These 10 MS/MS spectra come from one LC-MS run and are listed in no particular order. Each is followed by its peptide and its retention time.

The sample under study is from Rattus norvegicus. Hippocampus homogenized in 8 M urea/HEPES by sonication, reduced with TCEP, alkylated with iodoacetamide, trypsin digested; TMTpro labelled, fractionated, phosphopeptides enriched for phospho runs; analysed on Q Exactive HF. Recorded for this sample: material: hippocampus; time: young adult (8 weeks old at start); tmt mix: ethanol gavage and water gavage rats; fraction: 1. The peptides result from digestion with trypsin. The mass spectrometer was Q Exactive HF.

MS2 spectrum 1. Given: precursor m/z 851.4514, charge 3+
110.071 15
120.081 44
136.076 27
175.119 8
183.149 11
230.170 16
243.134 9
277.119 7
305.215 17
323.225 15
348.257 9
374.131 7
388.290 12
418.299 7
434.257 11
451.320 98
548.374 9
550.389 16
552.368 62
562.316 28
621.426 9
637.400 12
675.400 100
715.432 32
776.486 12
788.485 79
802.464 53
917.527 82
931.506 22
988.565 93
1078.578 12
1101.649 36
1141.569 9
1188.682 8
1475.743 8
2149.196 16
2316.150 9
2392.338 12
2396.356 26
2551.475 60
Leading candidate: (tmtpro)-EQLIEAISNGDFESYTK(tmtpro) (high, 99%)
Ions assigned: y1 451.320; y2 552.368; y3 715.432; y4 802.464; y5 931.506; y6 1078.578; b1 434.257; b2 562.316; b3 675.400; b4 788.485; b5 917.527; b6 988.565; b7 1101.649; b8 1188.682; IE internal 243.134; FE internal 277.119; SNGD internal 374.131; imm F 120.081; imm Y 136.076; cleaved tag 305.215
Retention time: 100.5 min

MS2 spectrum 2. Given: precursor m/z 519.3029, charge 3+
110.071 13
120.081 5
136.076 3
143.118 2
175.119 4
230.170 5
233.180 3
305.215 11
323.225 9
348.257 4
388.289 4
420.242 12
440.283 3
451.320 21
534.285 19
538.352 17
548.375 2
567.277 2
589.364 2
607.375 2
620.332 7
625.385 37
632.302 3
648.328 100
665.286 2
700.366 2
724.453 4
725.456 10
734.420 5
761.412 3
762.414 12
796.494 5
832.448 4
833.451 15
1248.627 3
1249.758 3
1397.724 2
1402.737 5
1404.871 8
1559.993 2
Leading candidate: (tmtpro)-N(deam)NNLAVSSK(tmtpro) (high, 98%)
Ions assigned: y1 451.320; y2 538.352; y3 625.385; y4 724.453; b1 420.242; b2 534.285; b3 648.328; b4 761.412; b5 832.448; y3-H2O 607.375; a3 620.332; cleaved tag 305.215
Retention time: 51.3 min

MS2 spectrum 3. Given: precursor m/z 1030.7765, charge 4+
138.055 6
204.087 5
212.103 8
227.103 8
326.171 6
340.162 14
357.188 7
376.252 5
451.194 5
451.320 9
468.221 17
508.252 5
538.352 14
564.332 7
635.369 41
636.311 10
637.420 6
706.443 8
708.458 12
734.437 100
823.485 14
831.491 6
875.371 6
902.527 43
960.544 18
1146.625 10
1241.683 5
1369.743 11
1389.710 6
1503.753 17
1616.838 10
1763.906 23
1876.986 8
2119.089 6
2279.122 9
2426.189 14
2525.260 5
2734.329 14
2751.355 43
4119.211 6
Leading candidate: (tmtpro)-ATSAVPAPNQQPEVFC(cam)NQIFINNEWHDAVSK(tmtpro) (high, 99%)
Ions assigned: y1 451.320; y2 538.352; y3 637.420; y4 708.458; y5 823.485; y6 960.544; y7 1146.625; y9 1389.710; y10 1503.753; y11 1616.838; y12 1763.906; y13 1876.986; y15 2119.089; y16 2279.122; y17 2426.189; y18 2525.260; y20 2751.355; b1 376.252; b3 564.332; b4 635.369; b5 734.437; b6 831.491; b7 902.527; b10 1241.683; b11 1369.743; y20-NH3 2734.329; a5 706.443; PN internal 212.103; PE internal 227.103; PEV internal 326.171; PNQ internal 340.162; PNQQ internal 468.221; PAPNQ internal 508.252; PAPNQQ internal 636.311
Retention time: 93.3 min

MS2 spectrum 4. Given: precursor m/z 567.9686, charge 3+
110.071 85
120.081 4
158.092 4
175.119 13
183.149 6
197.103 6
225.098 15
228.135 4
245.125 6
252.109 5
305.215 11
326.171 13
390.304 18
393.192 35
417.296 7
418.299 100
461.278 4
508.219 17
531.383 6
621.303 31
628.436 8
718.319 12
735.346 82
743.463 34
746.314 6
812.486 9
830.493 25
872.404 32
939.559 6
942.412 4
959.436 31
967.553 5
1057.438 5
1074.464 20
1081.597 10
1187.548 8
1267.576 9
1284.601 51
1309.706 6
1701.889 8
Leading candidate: (tmtpro)-IPLN(deam)SHNLDMSR (high, 99%)
Ions assigned: y1 175.119; y3 393.192; y4 508.219; y5 621.303; y6 735.346; y7 872.404; y8 959.436; y9 1074.464; y10 1187.548; y11 1284.601; b1 418.299; b3 628.436; b4 743.463; b5 830.493; b6 967.553; b7 1081.597; b9 1309.706; y1-NH3 158.092; y2-NH3 245.125; y6-NH3 718.319; y8-NH3 942.412; y9-NH3 1057.438; y11-NH3 1267.576; b5-H2O 812.486; a1 390.304; a6 939.559; p 1701.889; SH-CO internal 197.103; SH internal 225.098; NL internal 228.135; HN internal 252.109; PLN(deam) internal 326.171; imm H 110.071; cleaved tag 305.215
Retention time: 65.4 min

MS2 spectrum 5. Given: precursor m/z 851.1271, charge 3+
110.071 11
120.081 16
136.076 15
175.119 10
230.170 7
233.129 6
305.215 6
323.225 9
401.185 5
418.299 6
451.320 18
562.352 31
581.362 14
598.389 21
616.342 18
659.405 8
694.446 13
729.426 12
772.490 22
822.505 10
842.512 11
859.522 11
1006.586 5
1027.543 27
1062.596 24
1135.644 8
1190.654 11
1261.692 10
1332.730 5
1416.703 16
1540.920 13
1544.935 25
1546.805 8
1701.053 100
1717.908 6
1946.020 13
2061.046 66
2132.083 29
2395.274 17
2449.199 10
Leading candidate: (tmtpro)-SVAPISSGSEAAQGYLIGGDVLR (high, 99%)
Ions assigned: y1 175.119; y6 616.342; y7 729.426; y8 842.512; y10 1062.596; y11 1190.654; y12 1261.692; y13 1332.730; y21 2061.046; b3 562.352; b4 659.405; b5 772.490; b6 859.522; b14 1546.805; imm Y 136.076; cleaved tag 305.215
Retention time: 93.8 min

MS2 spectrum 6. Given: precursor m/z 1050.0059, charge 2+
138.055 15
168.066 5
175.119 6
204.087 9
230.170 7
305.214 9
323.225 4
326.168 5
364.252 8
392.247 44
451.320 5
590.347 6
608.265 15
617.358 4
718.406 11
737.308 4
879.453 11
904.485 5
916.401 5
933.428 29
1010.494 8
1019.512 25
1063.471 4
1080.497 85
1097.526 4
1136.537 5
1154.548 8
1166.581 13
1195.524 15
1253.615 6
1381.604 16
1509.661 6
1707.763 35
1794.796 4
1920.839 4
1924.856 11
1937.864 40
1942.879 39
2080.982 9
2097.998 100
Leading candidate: (tmtpro)-SPTQWDFPVELC(cam)C(cam)R (high, 99%)
Ions assigned: y1 175.119; y4 608.265; y5 737.308; y7 933.428; y8 1080.497; y9 1195.524; y10 1381.604; y11 1509.661; y13 1707.763; b1 392.247; b3 590.347; b4 718.406; b5 904.485; b6 1019.512; b7 1166.581; y7-NH3 916.401; y8-NH3 1063.471; a1 364.252; cleaved tag 305.214
Retention time: 94.1 min

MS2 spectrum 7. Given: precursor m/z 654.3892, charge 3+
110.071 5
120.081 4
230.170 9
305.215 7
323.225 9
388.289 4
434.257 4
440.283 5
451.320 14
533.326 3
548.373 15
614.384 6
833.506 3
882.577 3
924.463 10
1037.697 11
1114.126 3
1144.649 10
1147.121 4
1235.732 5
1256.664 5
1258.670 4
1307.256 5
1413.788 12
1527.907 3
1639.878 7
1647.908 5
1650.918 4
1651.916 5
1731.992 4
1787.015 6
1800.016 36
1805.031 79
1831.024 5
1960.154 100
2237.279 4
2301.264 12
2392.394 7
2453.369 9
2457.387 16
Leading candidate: (tmtpro)-EVFEN(deam)GK(tmtpro)PK(tmtpro) (fairly high, 95%)
Ions assigned: y1 451.320; y2 548.373; y4 1037.697; y8 1527.907; b1 434.257; b2 533.326; b5 924.463; b7 1413.788; imm F 120.081; cleaved tag 305.215
Retention time: 55.7 min

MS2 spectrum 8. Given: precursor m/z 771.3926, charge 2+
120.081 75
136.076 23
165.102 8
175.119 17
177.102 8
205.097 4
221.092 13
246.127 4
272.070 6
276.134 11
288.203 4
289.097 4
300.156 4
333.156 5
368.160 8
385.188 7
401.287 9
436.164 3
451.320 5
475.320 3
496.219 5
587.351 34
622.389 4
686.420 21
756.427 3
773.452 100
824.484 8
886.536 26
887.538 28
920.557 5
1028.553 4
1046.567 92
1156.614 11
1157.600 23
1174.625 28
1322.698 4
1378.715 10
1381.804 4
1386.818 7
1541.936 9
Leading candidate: YGFQC(cam)ISVGELLR (high, 99%)
Ions assigned: y1 175.119; y2 288.203; y3 401.287; y5 587.351; y6 686.420; y7 773.452; y8 886.536; y9 1046.567; y10 1174.625; y12 1378.715; b2 221.092; b3 368.160; b4 496.219; y7-NH3 756.427; y9-H2O 1028.553; y10-H2O 1156.614; y10-NH3 1157.600; GF-CO internal 177.102; GF internal 205.097; FQ internal 276.134; QC(cam) internal 289.097; GEL internal 300.156; GFQ internal 333.156; FQC(cam) internal 436.164; imm F 120.081; imm Y 136.076; y8 isotope 887.538
Retention time: 94.6 min

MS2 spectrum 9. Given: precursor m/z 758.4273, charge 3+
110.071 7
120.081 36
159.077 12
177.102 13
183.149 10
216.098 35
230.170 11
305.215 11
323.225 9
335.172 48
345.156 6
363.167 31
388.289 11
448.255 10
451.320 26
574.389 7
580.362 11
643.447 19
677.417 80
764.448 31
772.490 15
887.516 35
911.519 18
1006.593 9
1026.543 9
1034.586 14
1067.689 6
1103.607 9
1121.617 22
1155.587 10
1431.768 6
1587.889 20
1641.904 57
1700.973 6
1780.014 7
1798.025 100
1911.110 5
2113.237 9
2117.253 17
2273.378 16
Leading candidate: SAGFIPIK(tmtpro)EDFSPEK(tmtpro) (high, 99%)
Ions assigned: y1 451.320; y2 580.362; y3 677.417; y4 764.448; y5 911.519; y6 1026.543; y7 1155.587; y8 1587.889; y9 1700.973; y10 1798.025; y11 1911.110; b2 159.077; b3 216.098; b4 363.167; y10-H2O 1780.014; b4-H2O 345.156; a4 335.172; PIK(tmtpro) internal 643.447; PIK(tmtpro)E internal 772.490; PIK(tmtpro)ED internal 887.516; PIK(tmtpro)EDF internal 1034.586; imm F 120.081; cleaved tag 305.215
Retention time: 80.7 min

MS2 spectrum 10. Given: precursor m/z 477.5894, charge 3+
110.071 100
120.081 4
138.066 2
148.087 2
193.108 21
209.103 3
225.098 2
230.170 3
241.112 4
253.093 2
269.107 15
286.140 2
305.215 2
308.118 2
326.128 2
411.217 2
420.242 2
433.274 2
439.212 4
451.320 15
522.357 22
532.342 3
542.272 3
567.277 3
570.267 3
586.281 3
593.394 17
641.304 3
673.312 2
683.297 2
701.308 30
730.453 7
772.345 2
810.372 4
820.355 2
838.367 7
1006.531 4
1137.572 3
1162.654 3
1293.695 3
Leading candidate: HMGLFDHAAK(tmtpro) (high, 99%)
Ions assigned: y1 451.320; y2 522.357; y3 593.394; y4 730.453; y8 1162.654; y9 1293.695; b2 269.107; b3 326.128; b4 439.212; b5 586.281; b6 701.308; b7 838.367; b3-H2O 308.118; b6-H2O 683.297; b7-H2O 820.355; a2 241.112; a4 411.217; a6 673.312; a7 810.372; HA internal 209.103; DH-CO internal 225.098; DH internal 253.093; imm H 110.071; imm F 120.081; cleaved tag 305.215
Retention time: 39.6 min